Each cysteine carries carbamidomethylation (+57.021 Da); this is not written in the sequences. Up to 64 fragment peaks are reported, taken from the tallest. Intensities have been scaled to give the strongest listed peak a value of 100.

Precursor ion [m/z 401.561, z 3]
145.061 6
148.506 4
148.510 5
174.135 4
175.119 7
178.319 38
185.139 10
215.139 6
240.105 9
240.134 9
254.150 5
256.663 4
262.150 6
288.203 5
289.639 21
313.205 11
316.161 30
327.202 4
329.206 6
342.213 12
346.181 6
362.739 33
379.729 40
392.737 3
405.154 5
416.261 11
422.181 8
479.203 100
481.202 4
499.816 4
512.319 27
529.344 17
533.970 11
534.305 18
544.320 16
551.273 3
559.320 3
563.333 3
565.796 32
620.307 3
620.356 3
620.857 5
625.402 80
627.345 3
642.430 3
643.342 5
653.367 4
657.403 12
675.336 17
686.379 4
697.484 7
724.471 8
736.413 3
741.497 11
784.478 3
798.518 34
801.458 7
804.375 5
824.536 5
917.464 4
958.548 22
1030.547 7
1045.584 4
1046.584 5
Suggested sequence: RLIELVGCSR
How sure: confident, 99%
Modified residues: only the fixed ones | Chemical formula: C50H91N17O15S | Theoretical neutral mass: 1201.6601 Da | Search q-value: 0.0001 | Residues the ladder does not order: none
Annotation:
174.135,c1
175.119,y1
240.105,y4(2+)
256.663,b4(2+)
262.150,y2
289.639,y5(2+)
313.205,b5(2+)
346.181,y6(2+)
362.739,b6(2+)
405.154,y3-NH3
422.181,y3
479.203,y4
512.319,b4
529.344,c4
625.402,b5
642.430,c5
675.336,z6
724.471,b6
741.497,c6
798.518,c7
804.375,z7
917.464,z8
958.548,c8
1030.547,z9
1045.584,c9
1046.584,c9 iso1

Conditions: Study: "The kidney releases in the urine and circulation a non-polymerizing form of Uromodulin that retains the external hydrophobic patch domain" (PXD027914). Conditions of this sample: organism: Homo sapiens; method: Orbitrap Fusion Lumos, trypsin digest, EThcD. enzyme=trypsin. Fragmented by EThcD.